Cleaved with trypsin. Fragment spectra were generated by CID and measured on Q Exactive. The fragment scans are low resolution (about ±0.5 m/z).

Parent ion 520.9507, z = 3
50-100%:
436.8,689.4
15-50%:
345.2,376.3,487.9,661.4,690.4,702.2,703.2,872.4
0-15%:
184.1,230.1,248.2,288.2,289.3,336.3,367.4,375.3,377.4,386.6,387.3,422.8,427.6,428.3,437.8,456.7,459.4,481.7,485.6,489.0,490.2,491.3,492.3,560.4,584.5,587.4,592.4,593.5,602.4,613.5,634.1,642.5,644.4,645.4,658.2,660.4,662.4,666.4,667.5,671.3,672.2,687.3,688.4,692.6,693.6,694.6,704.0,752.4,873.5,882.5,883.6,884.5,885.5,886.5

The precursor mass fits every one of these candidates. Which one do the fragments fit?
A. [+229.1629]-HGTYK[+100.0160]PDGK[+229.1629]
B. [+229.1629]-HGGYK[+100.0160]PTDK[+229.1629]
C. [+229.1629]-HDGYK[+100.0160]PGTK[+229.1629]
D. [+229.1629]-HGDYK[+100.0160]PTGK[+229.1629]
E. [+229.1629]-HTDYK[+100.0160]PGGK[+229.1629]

Candidate B.

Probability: 0.90
Ion assignments:
436.8	b5++
689.4	y4
345.2	y4++
872.4	b5
690.4	y4 iso1
376.3	y1
491.3	y2
644.4	b4
592.4	y3
459.4	y5++
873.5	b5 iso1
645.4	b4 iso1
377.4	y1 iso1
492.3	y2 iso1
367.4	b1